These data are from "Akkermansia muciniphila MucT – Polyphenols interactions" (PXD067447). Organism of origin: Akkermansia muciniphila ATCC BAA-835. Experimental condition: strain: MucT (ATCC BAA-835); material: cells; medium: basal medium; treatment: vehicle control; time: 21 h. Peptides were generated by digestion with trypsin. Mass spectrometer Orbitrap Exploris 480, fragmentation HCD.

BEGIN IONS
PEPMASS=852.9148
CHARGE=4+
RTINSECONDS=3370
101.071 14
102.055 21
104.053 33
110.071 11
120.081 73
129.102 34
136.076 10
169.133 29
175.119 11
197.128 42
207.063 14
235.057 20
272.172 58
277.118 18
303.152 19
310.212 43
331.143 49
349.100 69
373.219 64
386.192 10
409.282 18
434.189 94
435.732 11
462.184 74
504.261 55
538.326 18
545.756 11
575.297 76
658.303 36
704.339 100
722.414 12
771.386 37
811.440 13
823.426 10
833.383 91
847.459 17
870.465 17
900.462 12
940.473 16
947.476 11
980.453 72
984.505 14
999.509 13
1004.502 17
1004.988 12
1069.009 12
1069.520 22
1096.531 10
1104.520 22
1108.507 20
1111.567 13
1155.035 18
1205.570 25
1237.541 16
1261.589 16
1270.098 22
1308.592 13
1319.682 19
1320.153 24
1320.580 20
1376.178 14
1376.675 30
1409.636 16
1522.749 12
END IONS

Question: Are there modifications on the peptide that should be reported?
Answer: No, there is none to report.

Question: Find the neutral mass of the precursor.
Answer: Subtract 1.00728 from the m/z and multiply the result by 4: 3407.630 Da.

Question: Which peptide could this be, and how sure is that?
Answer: MCGGIPVIVETTAENGWKLTAEQFEEAMTPR
Est. probability: 99%
Lower-ranked matches: none

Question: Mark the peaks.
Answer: 704.339 y6, 434.189 a5, 833.383 y7, 575.297 y5, 462.184 b5, 120.081 Imm-F, 980.453 y8, 349.100 b4, 373.219 y3, 272.172 y2, 504.261 y4, 331.143 CGGI internal, 310.212 IPV internal, 197.128 PV internal, 771.386 b8, 658.303 b7, 104.053 Imm-M, 1376.675 y24++ isotope, 169.133 PV-CO internal, 1205.570 y21++, 1270.098 y22++, 1069.520 y18++ isotope, 1104.520 y19++, 102.055 Imm-E, 1108.507 y9, 235.057 b2, 277.118 FE internal, 1155.035 y20++, 538.326 PVIVE internal, 409.282 PVIV internal, 870.465 b9, 1261.589 y22-NH3++, 1237.541 y10, 1409.636 y12, 1376.178 y24++, 101.071 Imm-Q, 207.063 a2, 999.509 b10, 1308.592 y11, 1069.009 y18++, 545.756 y9-H2O++, 175.119 y1, 947.476 y16++

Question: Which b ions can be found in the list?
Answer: b2, b4, b5, b7, b8, b9 and b10.

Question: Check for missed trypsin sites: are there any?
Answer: The sequence shows 1: after K18.

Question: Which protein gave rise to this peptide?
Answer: Aminotransferase (Amuc_1589, B2ULM2), residues 134 to 164.